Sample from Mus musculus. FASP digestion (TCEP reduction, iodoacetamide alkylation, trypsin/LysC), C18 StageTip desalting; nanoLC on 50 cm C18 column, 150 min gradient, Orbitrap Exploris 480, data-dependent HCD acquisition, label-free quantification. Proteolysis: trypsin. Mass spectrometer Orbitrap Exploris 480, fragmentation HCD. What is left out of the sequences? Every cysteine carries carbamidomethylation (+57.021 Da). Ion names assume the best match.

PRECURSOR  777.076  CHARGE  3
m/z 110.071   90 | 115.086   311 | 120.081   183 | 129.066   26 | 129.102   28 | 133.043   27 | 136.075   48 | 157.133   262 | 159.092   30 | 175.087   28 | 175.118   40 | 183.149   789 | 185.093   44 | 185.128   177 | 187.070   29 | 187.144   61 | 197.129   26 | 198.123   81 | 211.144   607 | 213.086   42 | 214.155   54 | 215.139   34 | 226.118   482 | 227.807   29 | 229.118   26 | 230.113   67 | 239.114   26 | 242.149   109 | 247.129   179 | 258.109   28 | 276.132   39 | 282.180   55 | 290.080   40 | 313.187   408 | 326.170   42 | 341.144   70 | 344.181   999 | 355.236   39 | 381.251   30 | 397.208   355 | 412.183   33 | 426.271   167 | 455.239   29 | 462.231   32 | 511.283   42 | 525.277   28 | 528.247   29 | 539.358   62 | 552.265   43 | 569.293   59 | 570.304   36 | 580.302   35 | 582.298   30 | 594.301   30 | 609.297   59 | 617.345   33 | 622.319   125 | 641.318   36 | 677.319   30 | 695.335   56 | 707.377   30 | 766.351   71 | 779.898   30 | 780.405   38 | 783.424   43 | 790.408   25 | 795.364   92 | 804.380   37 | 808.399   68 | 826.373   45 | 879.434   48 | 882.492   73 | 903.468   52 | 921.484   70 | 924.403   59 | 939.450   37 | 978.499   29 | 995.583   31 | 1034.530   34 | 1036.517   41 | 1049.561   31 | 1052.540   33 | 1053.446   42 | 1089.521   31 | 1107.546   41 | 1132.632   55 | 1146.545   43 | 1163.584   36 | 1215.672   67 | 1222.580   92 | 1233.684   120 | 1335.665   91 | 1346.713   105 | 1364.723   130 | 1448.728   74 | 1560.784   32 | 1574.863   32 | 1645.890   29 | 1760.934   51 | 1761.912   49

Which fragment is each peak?
imm(H) 110.071, a2 157.133, b2 185.128, y2-H2O 229.118, y2 247.129, PIA internal 282.180, b3 313.187, y3-H2O 326.170, DPQ internal 341.144, y3 344.181, LQL internal 355.236, PIAD internal 397.208, ADPQ internal 412.183, b4 426.271, b5 539.358, y5-NH3 552.265, y5 569.293, b11 2+ 617.345, PIADPQ internal 622.319, b7 783.424, b8 882.492, b9 995.583, b10 1132.632, b11-H2O 1215.672, b11 1233.684, b12-H2O 1346.713, b12 1364.723, b14 1574.863, b15 1645.890, b16 1760.934

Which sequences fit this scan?
ALQLLDEVLHTMPIADPQPLD (prob. 99%)
Apparently also in the isolation window: AFVHWYVGEGMEEGEFSEAR (3+), giving y1 175.118, b4 455.239, y4 462.231, y5 609.297, b5 641.318, y7 795.364, b6 804.380, y8 924.403, y9 1053.446, b9 1089.521